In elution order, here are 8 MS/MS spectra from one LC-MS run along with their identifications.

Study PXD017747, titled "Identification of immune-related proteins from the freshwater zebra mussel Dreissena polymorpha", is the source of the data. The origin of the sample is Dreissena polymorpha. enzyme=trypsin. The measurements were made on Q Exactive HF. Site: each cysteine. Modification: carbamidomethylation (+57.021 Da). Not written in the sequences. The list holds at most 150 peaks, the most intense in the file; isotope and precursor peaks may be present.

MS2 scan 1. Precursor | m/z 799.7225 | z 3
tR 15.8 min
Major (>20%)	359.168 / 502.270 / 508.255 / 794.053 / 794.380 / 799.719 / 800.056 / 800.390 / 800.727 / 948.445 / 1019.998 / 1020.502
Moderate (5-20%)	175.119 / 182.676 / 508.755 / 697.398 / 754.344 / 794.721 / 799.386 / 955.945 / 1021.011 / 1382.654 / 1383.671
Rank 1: RSDKPIPENTEDNRQDVNNR
Certainty: very likely
Elemental formula: C95H157N35O38
Theoretical neutral mass: 2396.1429 Da
Precursor mass error: +1.2 ppm
Bonds covered: 6 of 19
Protein's organism: Dreissena polymorpha
Precursor neutral mass: 2396.146 Da
Peaks accounted for: 175.119 y1; 359.168 b3; 502.270 y4; 508.255 y8^2; 508.755 y8^2 13C; 697.398 b6; 794.053 prec-NH3^3; 794.380 prec-NH3^3 13C; 794.721 prec-NH3^3 13C2; 799.719 prec^3; 800.056 prec^3 13C; 800.390 prec^3 13C2; 800.727 prec^3 13C3; 948.445 b16^2; 955.945 y16^2; 1019.998 y17^2; 1020.502 y17^2 13C; 1021.011 y17^2 13C2; 1382.654 b12

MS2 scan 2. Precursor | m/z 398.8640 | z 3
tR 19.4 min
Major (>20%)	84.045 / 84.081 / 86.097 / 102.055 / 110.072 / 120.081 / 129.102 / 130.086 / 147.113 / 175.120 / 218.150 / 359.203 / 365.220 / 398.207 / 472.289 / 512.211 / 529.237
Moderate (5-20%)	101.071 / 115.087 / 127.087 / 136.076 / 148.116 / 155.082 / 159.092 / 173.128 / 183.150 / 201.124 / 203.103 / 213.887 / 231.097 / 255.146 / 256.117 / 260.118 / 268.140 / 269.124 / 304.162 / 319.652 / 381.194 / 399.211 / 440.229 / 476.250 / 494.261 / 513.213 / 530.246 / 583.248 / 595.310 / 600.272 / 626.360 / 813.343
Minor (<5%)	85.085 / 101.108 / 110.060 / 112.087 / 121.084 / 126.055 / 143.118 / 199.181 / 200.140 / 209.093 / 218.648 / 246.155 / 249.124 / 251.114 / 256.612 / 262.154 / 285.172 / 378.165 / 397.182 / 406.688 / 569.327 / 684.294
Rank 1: QREDATEFAK
Certainty: near certain
Elemental formula: C50H79N15O19
Theoretical neutral mass: 1193.5677 Da
Precursor mass error: +2.1 ppm
Bonds covered: 6 of 9
Protein's organism: Dreissena polymorpha
Precursor neutral mass: 1193.570 Da
Peaks accounted for: 84.045 imm. E-H2O; 84.081 imm. K-NH3; 85.085 imm. K-NH3 13C; 101.071 a1; 101.108 imm. K; 102.055 imm. E; 112.087 imm. R-NH3; 120.081 imm. F; 121.084 imm. F 13C; 129.102 y1-H2O; 130.086 y1-NH3; 147.113 y1; 148.116 y1 13C; 200.140 y2-H2O; 201.124 y2-NH3; 203.103 TE-CO internal; 218.150 y2; 231.097 TE internal; 256.117 b4-H2O^2; 256.612 b4-NH3^2; 268.140 b2-NH3; 365.220 y3; 378.165 TEF internal; 397.182 b3-NH3; 476.250 y4-H2O; 494.261 y4; 512.211 b4-NH3; 513.213 b4-NH3 13C; 529.237 b4; 583.248 b5-NH3; 595.310 y5; 600.272 b5; 684.294 b6-NH3; 813.343 b7-NH3

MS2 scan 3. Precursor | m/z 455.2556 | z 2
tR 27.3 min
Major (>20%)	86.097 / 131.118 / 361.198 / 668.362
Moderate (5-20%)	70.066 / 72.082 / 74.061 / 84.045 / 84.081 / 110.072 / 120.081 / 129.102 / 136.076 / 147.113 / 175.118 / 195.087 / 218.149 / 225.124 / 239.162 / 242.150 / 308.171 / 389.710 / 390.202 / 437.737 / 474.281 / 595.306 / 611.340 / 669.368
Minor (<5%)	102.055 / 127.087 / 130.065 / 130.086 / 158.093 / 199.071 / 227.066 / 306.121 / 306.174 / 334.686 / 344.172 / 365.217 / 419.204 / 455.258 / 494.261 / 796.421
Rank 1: LQGHIWR
Certainty: near certain
Elemental formula: C42H64N14O9
Theoretical neutral mass: 908.4981 Da
Precursor mass error: -1.6 ppm
Bonds covered: 6 of 6
Protein's organism: Dreissena polymorpha
Precursor neutral mass: 908.497 Da
Peaks accounted for: 84.045 imm. Q-NH3; 86.097 imm. L/I; 110.072 imm. H; 158.093 y1-NH3; 175.118 y1; 195.087 GH internal; 225.124 b2-NH3; 242.150 b2; 306.174 y4^2; 308.171 GHI internal; 334.686 y5^2; 344.172 y2-NH3; 361.198 y2; 390.202 y6-NH3^2; 419.204 b4-NH3; 455.258 prec^2; 474.281 y3; 611.340 y4; 668.362 y5; 669.368 y5 13C; 796.421 y6

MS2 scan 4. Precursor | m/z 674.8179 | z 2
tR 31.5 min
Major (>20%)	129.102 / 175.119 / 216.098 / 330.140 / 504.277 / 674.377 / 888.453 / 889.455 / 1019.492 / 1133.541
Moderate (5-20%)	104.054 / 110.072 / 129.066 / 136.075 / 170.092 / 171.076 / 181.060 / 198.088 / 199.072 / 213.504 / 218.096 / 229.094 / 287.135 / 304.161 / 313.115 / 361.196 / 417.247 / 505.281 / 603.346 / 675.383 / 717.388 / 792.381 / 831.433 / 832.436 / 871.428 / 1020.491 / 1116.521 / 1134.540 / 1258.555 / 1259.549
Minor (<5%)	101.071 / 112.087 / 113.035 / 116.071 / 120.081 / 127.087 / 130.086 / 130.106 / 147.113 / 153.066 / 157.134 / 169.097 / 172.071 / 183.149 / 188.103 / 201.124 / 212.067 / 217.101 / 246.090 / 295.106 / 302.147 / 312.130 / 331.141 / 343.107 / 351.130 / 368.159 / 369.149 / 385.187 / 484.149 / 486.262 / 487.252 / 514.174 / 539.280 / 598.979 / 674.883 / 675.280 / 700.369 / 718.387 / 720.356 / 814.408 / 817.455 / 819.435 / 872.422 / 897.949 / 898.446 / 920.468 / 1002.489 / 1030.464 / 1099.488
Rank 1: TNNMGNNVSLER
Certainty: near certain
Elemental formula: C52H89N19O21S
Theoretical neutral mass: 1347.6201 Da
Precursor mass error: +0.8 ppm
Bonds covered: 10 of 11
Protein's organism: Dreissena polymorpha
Precursor neutral mass: 1347.621 Da
Peaks accounted for: 104.054 imm. M; 112.087 imm. R-NH3; 172.071 GN internal; 175.119 y1; 188.103 a2; 198.088 b2-H2O; 199.072 b2-NH3; 201.124 SL internal; 216.098 b2; 217.101 b2 13C; 218.096 NM-CO internal; 229.094 NN internal; 246.090 NM internal; 287.135 y2-NH3; 302.147 a3; 304.161 y2; 312.130 b3-H2O; 313.115 b3-NH3; 330.140 b3; 331.141 b3 13C; 417.247 y3; 486.262 y4-H2O; 487.252 y4-NH3; 504.277 y4; 505.281 y4 13C; 603.346 y5; 700.369 y6-NH3; 717.388 y6; 718.387 y6 13C; 814.408 y7-NH3; 831.433 y7; 832.436 y7 13C; 871.428 y8-NH3; 888.453 y8; 889.455 y8 13C; 1019.492 y9; 1020.491 y9 13C; 1133.541 y10; 1134.540 y10 13C

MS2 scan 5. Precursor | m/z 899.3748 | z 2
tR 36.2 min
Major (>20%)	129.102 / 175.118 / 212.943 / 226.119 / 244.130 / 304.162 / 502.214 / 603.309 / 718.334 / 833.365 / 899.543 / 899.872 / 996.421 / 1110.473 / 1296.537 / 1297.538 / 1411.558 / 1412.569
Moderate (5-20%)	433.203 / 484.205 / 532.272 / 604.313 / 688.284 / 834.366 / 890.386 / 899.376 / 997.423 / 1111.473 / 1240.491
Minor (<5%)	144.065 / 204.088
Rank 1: [+42.0106]-TDKDGENYDDAVEER
Certainty: near certain
Elemental formula: C72H108N20O34
Theoretical neutral mass: 1796.7337 Da
Precursor mass error: +0.8 ppm
Bonds covered: 12 of 14
Protein's organism: Dreissena polymorpha
Precursor neutral mass: 1796.735 Da
Peaks accounted for: 144.065 b1; 175.118 y1; 244.130 DK internal; 304.162 y2; 433.203 y3; 484.205 b4-H2O; 502.214 b4; 532.272 y4; 603.309 y5; 604.313 y5 13C; 688.284 b6; 718.334 y6; 833.365 y7; 834.366 y7 13C; 899.376 prec^2; 899.872 prec^2 13C; 996.421 y8; 997.423 y8 13C; 1110.473 y9; 1111.473 y9 13C; 1296.537 y11; 1297.538 y11 13C; 1411.558 y12; 1412.569 y12 13C

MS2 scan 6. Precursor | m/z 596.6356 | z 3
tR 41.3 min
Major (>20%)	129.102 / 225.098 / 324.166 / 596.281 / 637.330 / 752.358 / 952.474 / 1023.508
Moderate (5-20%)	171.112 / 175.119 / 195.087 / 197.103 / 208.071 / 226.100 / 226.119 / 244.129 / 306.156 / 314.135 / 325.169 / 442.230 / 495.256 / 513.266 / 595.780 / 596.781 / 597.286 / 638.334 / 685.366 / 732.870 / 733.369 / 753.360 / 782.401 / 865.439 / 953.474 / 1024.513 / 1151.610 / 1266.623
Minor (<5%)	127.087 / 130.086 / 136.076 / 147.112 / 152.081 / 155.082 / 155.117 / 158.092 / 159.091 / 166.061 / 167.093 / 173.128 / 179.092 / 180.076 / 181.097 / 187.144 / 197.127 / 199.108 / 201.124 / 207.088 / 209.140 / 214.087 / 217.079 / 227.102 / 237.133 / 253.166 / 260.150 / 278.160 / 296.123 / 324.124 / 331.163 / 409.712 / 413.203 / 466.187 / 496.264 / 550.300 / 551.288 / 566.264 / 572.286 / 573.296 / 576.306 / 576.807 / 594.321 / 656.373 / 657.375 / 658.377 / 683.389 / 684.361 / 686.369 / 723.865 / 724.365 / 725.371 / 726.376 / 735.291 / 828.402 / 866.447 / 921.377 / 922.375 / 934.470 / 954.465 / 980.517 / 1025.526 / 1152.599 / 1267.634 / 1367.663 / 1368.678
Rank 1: SHVPTDKASIDSFVER
Certainty: near certain
Elemental formula: C77H122N22O27
Theoretical neutral mass: 1786.8850 Da
Precursor mass error: -0.0 ppm
Bonds covered: 11 of 15
Protein's organism: Dreissena polymorpha
Precursor neutral mass: 1786.885 Da
Peaks accounted for: 158.092 y1-NH3; 171.112 PT-CO internal; 173.128 SI-CO internal; 175.119 y1; 181.097 PT-H2O internal; 197.103 a2; 197.127 VP internal; 199.108 PT internal; 201.124 SI internal; 207.088 b2-H2O; 209.140 HV-CO internal; 225.098 b2; 226.100 b2 13C; 227.102 b2 13C2; 237.133 HV internal; 244.129 DK internal; 296.123 PTD-H2O internal; 306.156 b3-H2O; 314.135 PTD internal; 324.166 b3; 325.169 b3 13C; 409.712 b8-H2O^2; 413.203 VPTD internal; 442.230 PTDK internal; 513.266 PTDKA internal; 550.300 y4; 576.306 y10^2; 576.807 y10^2 13C; 637.330 y5; 638.334 y5 13C; 723.865 y13-H2O^2; 724.365 y13-H2O^2 13C; 732.870 y13^2; 733.369 y13^2 13C; 752.358 y6; 753.360 y6 13C; 782.401 y14^2; 865.439 y7; 866.447 y7 13C; 934.470 y8-H2O; 952.474 y8; 953.474 y8 13C; 1023.508 y9; 1024.513 y9 13C; 1151.610 y10; 1266.623 y11; 1267.634 y11 13C

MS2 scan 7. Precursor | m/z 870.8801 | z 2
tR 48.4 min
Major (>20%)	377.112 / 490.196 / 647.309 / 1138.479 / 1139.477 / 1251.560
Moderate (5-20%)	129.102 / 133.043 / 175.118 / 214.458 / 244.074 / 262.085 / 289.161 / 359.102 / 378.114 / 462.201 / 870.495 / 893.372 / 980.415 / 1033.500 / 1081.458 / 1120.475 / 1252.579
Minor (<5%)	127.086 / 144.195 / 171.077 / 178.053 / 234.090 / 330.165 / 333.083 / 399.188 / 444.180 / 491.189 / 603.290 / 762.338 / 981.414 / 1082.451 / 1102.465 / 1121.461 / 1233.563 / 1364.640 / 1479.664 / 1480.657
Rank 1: CTDLIGTSMDTQENR
Certainty: near certain
Elemental formula: C67H113N21O29S2
Theoretical neutral mass: 1739.7454 Da
Precursor mass error: +0.1 ppm
Bonds covered: 11 of 14
Protein's organism: Dreissena polymorpha
Precursor neutral mass: 1739.746 Da
Peaks accounted for: 133.043 a1; 175.118 y1; 234.090 a2; 244.074 b2-H2O; 262.085 b2; 289.161 y2; 330.165 TDL internal; 359.102 b3-H2O; 377.112 b3; 378.114 b3 13C; 462.201 a4; 490.196 b4; 647.309 y5; 762.338 y6; 893.372 y7; 980.415 y8; 981.414 y8 13C; 1081.458 y9; 1120.475 y10-H2O; 1121.461 y10-NH3; 1138.479 y10; 1139.477 y10 13C; 1251.560 y11; 1364.640 y12; 1479.664 y13; 1480.657 y13 13C

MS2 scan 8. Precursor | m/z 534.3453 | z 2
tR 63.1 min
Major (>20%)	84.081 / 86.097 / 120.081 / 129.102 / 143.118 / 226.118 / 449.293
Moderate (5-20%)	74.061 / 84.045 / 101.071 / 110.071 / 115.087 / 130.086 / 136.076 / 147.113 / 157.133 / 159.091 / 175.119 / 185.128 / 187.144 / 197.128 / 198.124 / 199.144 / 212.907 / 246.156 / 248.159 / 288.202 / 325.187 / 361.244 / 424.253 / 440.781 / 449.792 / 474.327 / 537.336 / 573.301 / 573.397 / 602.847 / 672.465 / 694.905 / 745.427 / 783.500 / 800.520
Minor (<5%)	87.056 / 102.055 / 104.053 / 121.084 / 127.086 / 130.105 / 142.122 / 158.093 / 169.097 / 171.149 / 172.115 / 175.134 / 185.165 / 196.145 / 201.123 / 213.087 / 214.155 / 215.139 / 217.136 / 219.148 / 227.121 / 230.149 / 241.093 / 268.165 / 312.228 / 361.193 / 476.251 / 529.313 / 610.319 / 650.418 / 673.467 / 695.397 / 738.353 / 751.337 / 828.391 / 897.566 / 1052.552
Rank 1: GIPQVVLLTK
Certainty: near certain
Elemental formula: C50H90N12O13
Theoretical neutral mass: 1066.6750 Da
Precursor mass error: +1.0 ppm
Bonds covered: 8 of 9
Precursor neutral mass: 1066.676 Da
Peaks accounted for: 74.061 imm. T; 84.045 imm. Q-NH3; 84.081 imm. K-NH3; 86.097 imm. L/I; 101.071 imm. Q; 129.102 y1-H2O; 130.086 y1-NH3; 130.105 y1-H2O 13C; 143.118 a2; 147.113 y1; 230.149 y2-H2O; 248.159 y2; 268.165 b3; 312.228 VVL internal; 325.187 PQV internal; 361.244 y3; 424.253 PQVV internal; 440.781 y8-NH3^2; 449.293 y8^2; 449.792 y8^2 13C; 474.327 y4; 537.336 PQVVL internal; 573.397 y5; 650.418 PQVVLL internal; 672.465 y6; 673.467 y6 13C; 783.500 y7-NH3; 800.520 y7; 897.566 y8